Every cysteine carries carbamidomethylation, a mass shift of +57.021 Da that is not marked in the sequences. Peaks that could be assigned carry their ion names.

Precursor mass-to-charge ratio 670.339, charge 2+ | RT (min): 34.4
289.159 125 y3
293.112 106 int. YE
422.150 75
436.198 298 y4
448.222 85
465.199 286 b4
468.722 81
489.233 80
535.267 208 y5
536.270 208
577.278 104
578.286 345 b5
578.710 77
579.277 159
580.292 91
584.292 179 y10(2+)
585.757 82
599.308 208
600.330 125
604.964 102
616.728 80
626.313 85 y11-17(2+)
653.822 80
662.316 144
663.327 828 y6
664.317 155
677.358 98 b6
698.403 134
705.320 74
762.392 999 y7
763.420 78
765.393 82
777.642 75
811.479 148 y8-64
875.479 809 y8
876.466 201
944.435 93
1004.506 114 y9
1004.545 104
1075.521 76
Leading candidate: ATYEIVQVM[Oxidation]GGR - almost certain, 99%
Mods: oxidation on M9; Monoisotopic mass: 1338.6602 Da; Bonds covered: 8 of 11; Species: Candidatus Lokiarchaeum; Observed mass: 1338.663 Da

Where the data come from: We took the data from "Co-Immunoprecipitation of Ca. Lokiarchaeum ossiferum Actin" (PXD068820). Taxonomy: Candidatus Lokiarchaeum ossiferum. The study asks which proteins interact with the archaeal actin homologue (Lokiactin) in the Asgard archaeon Candidatus Lokiarchaeum ossiferum, as part of work on actin-dependent protrusion dynamics and crawling motility. Formaldehyde-crosslinked enrichment cultures were lysed, and Lokiactin complexes were immunoprecipitated with an anti-Lokiactin antibody, with IgG beads as the negative control, in replicate pull-downs. Conditions of this sample: material: formaldehyde-crosslinked cell lysate; treatment: anti-Lokiactin antibody pull-down; extract: immunoprecipitation, on-bead digest. The proteins were cleaved with trypsin. Analysis was carried out on timsTOF HT.